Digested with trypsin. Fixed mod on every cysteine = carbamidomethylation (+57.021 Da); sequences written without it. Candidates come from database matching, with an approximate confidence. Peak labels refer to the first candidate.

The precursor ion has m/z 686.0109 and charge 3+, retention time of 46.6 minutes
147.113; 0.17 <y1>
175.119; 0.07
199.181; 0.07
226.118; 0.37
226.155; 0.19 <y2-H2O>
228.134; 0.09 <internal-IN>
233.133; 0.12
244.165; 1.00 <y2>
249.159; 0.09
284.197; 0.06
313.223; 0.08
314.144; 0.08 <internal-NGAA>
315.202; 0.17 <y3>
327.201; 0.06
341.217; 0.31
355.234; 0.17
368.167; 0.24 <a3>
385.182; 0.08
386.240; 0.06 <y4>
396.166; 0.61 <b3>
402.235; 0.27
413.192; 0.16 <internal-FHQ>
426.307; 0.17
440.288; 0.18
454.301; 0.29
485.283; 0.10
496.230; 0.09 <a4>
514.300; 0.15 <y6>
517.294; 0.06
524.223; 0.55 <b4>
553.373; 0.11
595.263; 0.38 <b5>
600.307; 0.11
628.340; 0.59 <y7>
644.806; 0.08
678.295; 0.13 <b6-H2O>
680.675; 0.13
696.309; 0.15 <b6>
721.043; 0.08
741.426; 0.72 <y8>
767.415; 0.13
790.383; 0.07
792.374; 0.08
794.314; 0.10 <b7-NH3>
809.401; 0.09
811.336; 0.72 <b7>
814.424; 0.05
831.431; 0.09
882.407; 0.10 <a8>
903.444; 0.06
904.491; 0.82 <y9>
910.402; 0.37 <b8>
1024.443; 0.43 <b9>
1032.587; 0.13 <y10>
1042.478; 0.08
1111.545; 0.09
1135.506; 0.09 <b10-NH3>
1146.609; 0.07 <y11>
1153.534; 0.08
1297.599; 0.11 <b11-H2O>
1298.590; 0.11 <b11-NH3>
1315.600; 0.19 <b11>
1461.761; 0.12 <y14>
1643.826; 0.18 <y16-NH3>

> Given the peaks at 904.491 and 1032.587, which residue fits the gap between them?
Between the peaks lies a gap of 128.096, matching lysine (K), for which the residue mass is 128.095.

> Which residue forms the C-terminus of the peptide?
K = lysine.

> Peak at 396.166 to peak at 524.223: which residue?
Observed 128.057, residue mass 128.059, matched to glutamine (Q).

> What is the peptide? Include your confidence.
[-17.0265]-QFHQATDVNKYINGAAAPK, probability 0.99

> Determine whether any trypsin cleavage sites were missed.
Yes; the enzyme missed 1, after K10.

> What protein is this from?
Nucleoporin POM33 (SMACR_00774, A0A8S8ZVA8), residues 265 to 283.

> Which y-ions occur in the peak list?
y1, y2, y3, y4, y6, y7, y8, y9, y10, y11 and y14.